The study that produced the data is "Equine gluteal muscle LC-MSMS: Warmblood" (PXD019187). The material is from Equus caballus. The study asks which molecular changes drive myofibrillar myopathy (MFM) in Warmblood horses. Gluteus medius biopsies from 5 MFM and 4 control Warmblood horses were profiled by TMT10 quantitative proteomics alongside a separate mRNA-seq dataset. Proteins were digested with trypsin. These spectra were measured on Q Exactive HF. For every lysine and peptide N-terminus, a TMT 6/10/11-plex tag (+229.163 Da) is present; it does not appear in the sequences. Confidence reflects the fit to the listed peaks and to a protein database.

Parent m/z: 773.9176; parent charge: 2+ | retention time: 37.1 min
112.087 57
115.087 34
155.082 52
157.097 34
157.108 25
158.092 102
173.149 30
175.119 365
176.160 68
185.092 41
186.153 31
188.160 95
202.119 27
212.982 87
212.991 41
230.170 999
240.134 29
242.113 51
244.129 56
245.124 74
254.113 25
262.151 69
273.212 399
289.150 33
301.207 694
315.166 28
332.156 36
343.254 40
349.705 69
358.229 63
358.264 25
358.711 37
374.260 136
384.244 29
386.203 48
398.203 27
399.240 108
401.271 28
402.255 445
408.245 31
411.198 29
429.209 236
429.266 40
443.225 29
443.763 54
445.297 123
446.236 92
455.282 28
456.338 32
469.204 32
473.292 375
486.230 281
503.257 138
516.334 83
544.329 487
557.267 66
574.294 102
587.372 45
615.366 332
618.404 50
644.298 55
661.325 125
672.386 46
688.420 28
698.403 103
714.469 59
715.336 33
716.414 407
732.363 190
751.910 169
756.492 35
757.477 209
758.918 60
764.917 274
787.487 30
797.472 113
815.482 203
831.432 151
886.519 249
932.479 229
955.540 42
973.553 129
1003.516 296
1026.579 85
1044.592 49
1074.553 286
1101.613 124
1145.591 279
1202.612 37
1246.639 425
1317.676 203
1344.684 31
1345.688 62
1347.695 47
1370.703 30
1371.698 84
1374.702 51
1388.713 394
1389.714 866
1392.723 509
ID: ATAAATVASAGPSSR
Assignment confidence: almost certain
Chemical formula: C61[13C]4H112N19[15N]O23 | Calculated monoisotopic mass: 1545.8314 Da | Error: -6.9 ppm | Intensity explained: 71%
Fragment annotation: R-NH3 immonium at 112.087, internal GP at 155.082, internal PS-CO at 157.097, y1-H2O+ at 157.108, y1-NH3+ at 158.092, y1+ at 175.119, internal PS at 185.092, cleaved tag at 230.170, internal GPS at 242.113, internal TAA at 244.129, y2-NH3+ at 245.124, y2+ at 262.151, a1+ at 273.212, b1+ at 301.207, internal TAAA at 315.166, y3-NH3+ at 332.156, a2+ at 374.260, b2-H2O+ at 384.244, b2+ at 402.255, y4-NH3+ at 429.209, a3+ at 445.297, y4+ at 446.236, b3-H2O+ at 455.282, b3+ at 473.292, y5-NH3+ at 486.230, y5+ at 503.257, a4+ at 516.334, b4+ at 544.329, y6-NH3+ at 557.267, y6+ at 574.294, a5+ at 587.372, b5+ at 615.366, y7-NH3+ at 644.298, y7+ at 661.325, a6+ at 688.420, b6-H2O+ at 698.403, y8-NH3+ at 715.336, b6+ at 716.414, y8+ at 732.363, p-H2O++ at 764.917, a7+ at 787.487, b7-H2O+ at 797.472, b7+ at 815.482, y9+ at 831.432, b8+ at 886.519, y10+ at 932.479, b9-H2O+ at 955.540, b9+ at 973.553, y11+ at 1003.516, b10-H2O+ at 1026.579, b10+ at 1044.592, y12+ at 1074.553, b11+ at 1101.613, y13+ at 1145.591, y14+ at 1246.639